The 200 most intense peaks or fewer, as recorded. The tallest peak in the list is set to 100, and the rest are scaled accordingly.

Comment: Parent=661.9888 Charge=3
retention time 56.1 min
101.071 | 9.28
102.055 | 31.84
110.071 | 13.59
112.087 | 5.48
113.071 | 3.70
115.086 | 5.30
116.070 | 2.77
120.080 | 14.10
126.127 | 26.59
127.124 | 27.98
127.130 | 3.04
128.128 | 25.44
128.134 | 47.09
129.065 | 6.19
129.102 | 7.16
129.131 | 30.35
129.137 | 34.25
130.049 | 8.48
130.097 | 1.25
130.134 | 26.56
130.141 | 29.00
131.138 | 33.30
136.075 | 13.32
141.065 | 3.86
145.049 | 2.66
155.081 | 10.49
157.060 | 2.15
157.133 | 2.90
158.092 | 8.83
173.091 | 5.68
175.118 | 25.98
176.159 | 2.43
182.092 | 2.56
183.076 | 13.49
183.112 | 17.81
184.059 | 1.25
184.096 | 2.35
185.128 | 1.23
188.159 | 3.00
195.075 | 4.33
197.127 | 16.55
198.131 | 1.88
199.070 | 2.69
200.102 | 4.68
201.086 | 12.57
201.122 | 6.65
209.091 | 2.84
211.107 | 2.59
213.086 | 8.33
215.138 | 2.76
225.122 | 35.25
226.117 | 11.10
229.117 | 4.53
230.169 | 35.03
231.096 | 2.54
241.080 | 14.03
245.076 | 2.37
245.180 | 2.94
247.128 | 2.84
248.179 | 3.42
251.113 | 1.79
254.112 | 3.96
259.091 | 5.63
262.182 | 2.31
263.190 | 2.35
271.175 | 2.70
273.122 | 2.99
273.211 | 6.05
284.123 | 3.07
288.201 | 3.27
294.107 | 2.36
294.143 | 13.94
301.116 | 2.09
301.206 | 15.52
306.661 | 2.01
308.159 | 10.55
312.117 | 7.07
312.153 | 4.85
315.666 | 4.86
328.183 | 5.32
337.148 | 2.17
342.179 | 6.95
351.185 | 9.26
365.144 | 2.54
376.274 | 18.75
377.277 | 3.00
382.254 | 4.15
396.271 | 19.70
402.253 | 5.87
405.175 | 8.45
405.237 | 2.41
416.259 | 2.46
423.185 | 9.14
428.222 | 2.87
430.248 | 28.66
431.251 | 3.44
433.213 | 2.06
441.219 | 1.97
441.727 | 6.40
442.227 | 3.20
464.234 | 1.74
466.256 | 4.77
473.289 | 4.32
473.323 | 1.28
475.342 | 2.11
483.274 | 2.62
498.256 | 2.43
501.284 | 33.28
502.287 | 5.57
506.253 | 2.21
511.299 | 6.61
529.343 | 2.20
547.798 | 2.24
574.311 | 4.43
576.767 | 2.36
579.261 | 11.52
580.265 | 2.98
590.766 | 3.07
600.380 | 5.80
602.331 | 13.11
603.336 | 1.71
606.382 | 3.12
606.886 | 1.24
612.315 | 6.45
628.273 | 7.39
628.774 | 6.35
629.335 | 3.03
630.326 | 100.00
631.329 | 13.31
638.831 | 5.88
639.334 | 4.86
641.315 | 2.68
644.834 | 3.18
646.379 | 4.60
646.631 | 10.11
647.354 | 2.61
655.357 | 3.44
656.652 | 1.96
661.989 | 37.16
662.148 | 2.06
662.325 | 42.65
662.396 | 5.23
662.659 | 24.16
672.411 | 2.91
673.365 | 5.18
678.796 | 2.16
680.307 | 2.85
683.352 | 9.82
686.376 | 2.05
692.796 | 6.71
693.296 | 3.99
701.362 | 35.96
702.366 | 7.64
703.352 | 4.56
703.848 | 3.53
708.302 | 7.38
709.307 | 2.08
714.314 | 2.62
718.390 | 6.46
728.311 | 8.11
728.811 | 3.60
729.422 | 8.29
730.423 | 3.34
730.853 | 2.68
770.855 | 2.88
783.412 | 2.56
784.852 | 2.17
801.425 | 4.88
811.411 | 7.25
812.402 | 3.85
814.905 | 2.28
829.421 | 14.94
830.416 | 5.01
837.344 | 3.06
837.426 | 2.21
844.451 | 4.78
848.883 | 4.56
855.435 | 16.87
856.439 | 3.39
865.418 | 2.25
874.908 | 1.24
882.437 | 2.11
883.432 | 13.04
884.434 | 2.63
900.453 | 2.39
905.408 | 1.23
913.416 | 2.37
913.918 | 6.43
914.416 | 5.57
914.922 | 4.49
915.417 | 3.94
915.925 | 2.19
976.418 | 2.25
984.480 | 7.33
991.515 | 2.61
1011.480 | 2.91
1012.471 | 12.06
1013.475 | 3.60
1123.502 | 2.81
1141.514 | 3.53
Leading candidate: [TMT6plex]-AM[Dioxidation]DEERFDEAIQLR
Estimated probability: 90%
Precursor mass error: -6.3 ppm | Backbone bonds with an ion: 13 of 13 | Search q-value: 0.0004 | Source protein: ATP-dependent 6-phosphofructokinase, liver type (Pfkl, P12382) | Residues: 361-374 | Taxon: Mus musculus | Order not fixed by the main ion series: none
Fragment ions: 175.118 = y1; 288.201 = y2; 416.259 = y3; 529.343 = y4; 600.380 = y5; 729.422 = y6; 844.451 = y7; 991.515 = y8; 574.311 = y9++; 638.831 = y10++; 703.352 = y11++; 301.206 = b1; 464.234 = b2; 579.261 = b3; 708.302 = b4; 837.344 = b5; 628.273 = b8++; 692.796 = b9++; 728.311 = b10++; 784.852 = b11++; 848.883 = b12++; 158.092 = y1-NH3; 271.175 = y2-NH3; 976.418 = b6-NH3; 273.211 = a1; 680.307 = a4; 661.989 = p+++; 442.227 = EAIQ internal; 101.071 = imm Q; 102.055 = imm E; 112.087 = imm R-NH3; 120.080 = imm F; 230.169 = intact tag; 126.127 = reporter ion; 127.124 = reporter ion; 127.130 = reporter ion; 128.128 = reporter ion; 128.134 = reporter ion; 129.131 = reporter ion; 129.137 = reporter ion; 130.134 = reporter ion; 130.141 = reporter ion; 131.138 = reporter ion; 580.265 = b3 isotope; 628.774 = b8++ isotope; 639.334 = y10++ isotope; 662.325 = p+++ isotope; 662.659 = p+++ 2nd isotope; 693.296 = b9++ isotope; 703.848 = y11++ isotope; 709.307 = b4 isotope; 728.811 = b10++ isotope; 730.423 = y6 isotope

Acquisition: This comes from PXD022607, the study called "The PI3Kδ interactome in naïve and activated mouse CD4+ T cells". Origin (species): Mus musculus. Sample details: material: CD4+ T cell blasts; extract: streptavidin affinity purification; mixed: p110δ-AviTag vs control pull-down, unstimulated vs TCR-stimulated. The protease here was trypsin. Run on Q Exactive Plus, fragmented with HCD.